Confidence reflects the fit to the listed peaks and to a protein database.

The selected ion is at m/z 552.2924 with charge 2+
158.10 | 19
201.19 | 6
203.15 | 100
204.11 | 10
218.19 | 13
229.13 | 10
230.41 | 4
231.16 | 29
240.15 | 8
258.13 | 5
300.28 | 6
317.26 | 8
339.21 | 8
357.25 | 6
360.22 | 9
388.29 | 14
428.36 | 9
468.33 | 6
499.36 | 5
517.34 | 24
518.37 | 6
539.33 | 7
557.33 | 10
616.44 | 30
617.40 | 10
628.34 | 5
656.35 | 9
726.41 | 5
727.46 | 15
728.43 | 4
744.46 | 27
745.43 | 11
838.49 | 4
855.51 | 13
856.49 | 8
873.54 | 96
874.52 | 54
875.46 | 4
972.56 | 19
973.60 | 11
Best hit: MVEQVEAVAK [0.99]
Modified residues: none
Precursor mass error: +0.9 ppm
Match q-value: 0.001
Order taken from the database: A9-K10
Identified fragments: 201.19 [y2-NH3], 203.15 [a2], 218.19 [y2], 231.16 [b2], 300.28 [y3-NH3], 317.26 [y3], 360.22 [b3], 388.29 [y4], 428.36 [y8-H2O^2], 499.36 [y5-H2O], 517.34 [y5], 518.37 [y5 isotope], 616.44 [y6], 617.40 [y6 isotope], 726.41 [y7-H2O], 727.46 [y7-NH3], 728.43 [y7-NH3 isotope], 744.46 [y7], 745.43 [y7 isotope], 855.51 [y8-H2O], 873.54 [y8], 874.52 [y8 isotope], 972.56 [y9], 973.60 [y9 isotope]

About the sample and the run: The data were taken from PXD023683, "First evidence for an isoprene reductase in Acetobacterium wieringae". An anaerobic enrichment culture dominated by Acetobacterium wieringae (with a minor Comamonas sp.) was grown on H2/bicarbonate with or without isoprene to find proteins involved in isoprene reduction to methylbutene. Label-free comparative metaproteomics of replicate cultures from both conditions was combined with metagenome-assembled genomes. Protein cleavage by trypsin. Mass spectrometer: Orbitrap Fusion Lumos. Fragmentation method: HCD. Fragment tolerance: 0.5 m/z.